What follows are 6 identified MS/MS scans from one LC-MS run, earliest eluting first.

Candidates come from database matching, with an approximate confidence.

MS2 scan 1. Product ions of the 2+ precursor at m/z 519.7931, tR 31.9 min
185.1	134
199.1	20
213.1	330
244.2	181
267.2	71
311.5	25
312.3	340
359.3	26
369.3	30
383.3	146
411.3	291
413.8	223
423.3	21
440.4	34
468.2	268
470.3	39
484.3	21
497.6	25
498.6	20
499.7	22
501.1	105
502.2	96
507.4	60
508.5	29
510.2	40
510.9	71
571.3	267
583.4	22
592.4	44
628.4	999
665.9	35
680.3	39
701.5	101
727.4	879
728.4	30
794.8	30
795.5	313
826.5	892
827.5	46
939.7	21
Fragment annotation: 244.2 = y2, 359.3 = y3, 571.3 = y5, 628.4 = y6, 727.4 = y7, 826.5 = y8, 413.8 = y8++, 939.7 = y9, 470.3 = y9++, 213.1 = b2, 312.3 = b3, 411.3 = b4, 468.2 = b5, 680.3 = b7, 795.5 = b8, 185.1 = a2, 383.3 = a4, 440.4 = a5, 510.9 = prec-H2O++, 728.4 = y7 iso1, 827.5 = y8 iso1
Suggested sequence: VLVVGPDDPK
Reliability: almost certain
Mods: none | Monoisotopic mass: 1037.5757 Da | Error: -3.9 ppm | Matched intensity: 87% | Taxon: Haloferax volcanii | Precursor neutral mass: 1037.572 Da

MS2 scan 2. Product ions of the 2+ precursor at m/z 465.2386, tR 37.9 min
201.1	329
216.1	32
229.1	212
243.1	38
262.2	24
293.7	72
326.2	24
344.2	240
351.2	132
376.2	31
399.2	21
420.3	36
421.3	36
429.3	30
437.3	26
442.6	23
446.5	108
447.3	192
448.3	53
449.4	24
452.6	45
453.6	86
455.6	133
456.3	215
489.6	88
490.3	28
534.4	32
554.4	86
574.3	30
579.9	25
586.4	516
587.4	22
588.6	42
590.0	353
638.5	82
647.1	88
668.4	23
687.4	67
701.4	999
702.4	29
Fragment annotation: 262.2 = y2, 376.2 = y3, 586.4 = y5, 293.7 = y5++, 701.4 = y6, 351.2 = y6++, 229.1 = b2, 344.2 = b3, 554.4 = b5, 668.4 = b6, 326.2 = b3-H2O, 201.1 = a2, 456.3 = prec-H2O++, 587.4 = y5 iso1, 702.4 = y6 iso1
Suggested sequence: DIDPLNSR
Reliability: almost certain
Mods: none | Monoisotopic mass: 928.4614 Da | Error: +1.3 ppm | Matched intensity: 63% | Taxon: Haloferax volcanii | Precursor neutral mass: 928.463 Da

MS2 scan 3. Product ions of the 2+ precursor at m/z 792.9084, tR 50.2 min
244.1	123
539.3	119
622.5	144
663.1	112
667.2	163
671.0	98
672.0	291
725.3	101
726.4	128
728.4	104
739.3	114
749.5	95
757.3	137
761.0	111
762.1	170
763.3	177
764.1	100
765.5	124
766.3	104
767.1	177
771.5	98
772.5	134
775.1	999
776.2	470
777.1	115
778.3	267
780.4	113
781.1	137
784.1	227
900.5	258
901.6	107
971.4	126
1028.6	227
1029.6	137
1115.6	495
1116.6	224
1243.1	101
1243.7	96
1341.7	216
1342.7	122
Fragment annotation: 244.1 = y2, 900.5 = y8, 971.4 = y9, 1028.6 = y10, 1115.6 = y11, 1243.7 = y12, 622.5 = y12++, 1342.7 = y13, 672.0 = y13++, 728.4 = y14++, 1341.7 = b13, 539.3 = b5-H2O, 780.4 = b8-H2O, 784.1 = prec-H2O++, 901.6 = y8 iso1, 1029.6 = y10 iso1, 1116.6 = y11 iso1
Suggested sequence: ELVQSGALDVDDVPK
Reliability: almost certain
Mods: none | Monoisotopic mass: 1583.8043 Da | Error: -1.3 ppm | Matched intensity: 43% | Taxon: Haloferax volcanii | Precursor neutral mass: 1583.802 Da

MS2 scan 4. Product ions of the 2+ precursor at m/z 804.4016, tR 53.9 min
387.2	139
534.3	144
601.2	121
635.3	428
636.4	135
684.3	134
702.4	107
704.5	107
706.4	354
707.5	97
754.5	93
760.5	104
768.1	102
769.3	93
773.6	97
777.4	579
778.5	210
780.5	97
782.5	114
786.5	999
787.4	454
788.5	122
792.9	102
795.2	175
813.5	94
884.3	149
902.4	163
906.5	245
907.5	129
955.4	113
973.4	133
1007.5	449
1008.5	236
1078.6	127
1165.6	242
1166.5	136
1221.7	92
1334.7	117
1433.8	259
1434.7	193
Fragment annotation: 387.2 = y3, 534.3 = y4, 635.3 = y5, 706.4 = y6, 777.4 = y7, 906.5 = y8, 1007.5 = y9, 1078.6 = y10, 1165.6 = y11, 704.5 = y13++, 601.2 = b6, 702.4 = b7, 902.4 = b9, 973.4 = b10, 1334.7 = b13, 1433.8 = b14, 684.3 = b7-H2O, 884.3 = b9-H2O, 955.4 = b10-H2O, 636.4 = y5 iso1, 707.5 = y6 iso1, 778.5 = y7 iso1, 907.5 = y8 iso1, 1008.5 = y9 iso1, 1166.5 = y11 iso1, 1434.7 = b14 iso1
Suggested sequence: EAIESATEAATM(ox)IVR
Reliability: almost certain
Mods: oxidation on M12 | Monoisotopic mass: 1606.7872 Da | Error: +0.9 ppm | Matched intensity: 66% | Taxon: Haloferax volcanii | Precursor neutral mass: 1606.789 Da

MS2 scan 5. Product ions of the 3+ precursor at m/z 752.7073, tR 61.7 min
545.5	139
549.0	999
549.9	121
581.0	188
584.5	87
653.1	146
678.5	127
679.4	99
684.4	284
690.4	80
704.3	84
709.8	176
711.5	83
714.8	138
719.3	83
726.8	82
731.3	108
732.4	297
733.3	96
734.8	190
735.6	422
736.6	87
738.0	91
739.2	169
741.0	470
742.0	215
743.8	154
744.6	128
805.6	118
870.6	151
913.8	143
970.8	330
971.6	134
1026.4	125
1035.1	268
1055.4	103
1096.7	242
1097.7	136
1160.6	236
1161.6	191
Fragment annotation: 732.4 = y6, 1096.7 = y10, 549.0 = y10++, 584.5 = y11++, 545.5 = b10++, 1160.6 = b11, 581.0 = b11++, 733.3 = y6 iso1, 1097.7 = y10 iso1, 1161.6 = b11 iso1
Suggested sequence: SPEEFSGEILAPPGLQETAQR
Reliability: highly likely
Mods: none | Monoisotopic mass: 2255.1070 Da | Error: -3.1 ppm | Matched intensity: 35% | Taxon: Haloferax volcanii | Precursor neutral mass: 2255.100 Da

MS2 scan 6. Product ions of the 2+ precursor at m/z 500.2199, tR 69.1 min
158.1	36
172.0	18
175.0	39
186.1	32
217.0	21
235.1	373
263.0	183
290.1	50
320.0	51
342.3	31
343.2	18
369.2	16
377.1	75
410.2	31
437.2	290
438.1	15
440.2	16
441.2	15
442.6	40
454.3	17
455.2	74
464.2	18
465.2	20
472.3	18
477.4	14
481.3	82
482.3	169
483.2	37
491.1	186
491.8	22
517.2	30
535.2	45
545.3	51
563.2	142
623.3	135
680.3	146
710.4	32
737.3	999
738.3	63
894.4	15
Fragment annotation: 175.0 = y1, 290.1 = y2, 437.2 = y3, 623.3 = y4, 680.3 = y5, 737.3 = y6, 442.6 = y7++, 263.0 = b2, 320.0 = b3, 377.1 = b4, 563.2 = b5, 710.4 = b6, 158.1 = y1-NH3, 545.3 = b5-H2O, 235.1 = a2, 535.2 = a5, 491.1 = prec-H2O++, 438.1 = y3 iso1, 738.3 = y6 iso1
Suggested sequence: DFGGWFDR
Reliability: almost certain
Mods: none | Monoisotopic mass: 998.4246 Da | Error: +0.6 ppm | Matched intensity: 80% | Precursor neutral mass: 998.425 Da

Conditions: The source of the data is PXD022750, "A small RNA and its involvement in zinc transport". Taxonomy: Haloferax volcanii. Sample details: strain: H66; genotype: wild type; material: cells; extract: cytosolic fraction; medium: Hv-Ca medium with uracil; time: exponential phase (OD650 0.6-0.74). Protease for the digest: trypsin. Mass spectrometer: LTQ Orbitrap Velos. Fragmentation method: CID. Expect fragment mass errors of up to 0.5 m/z.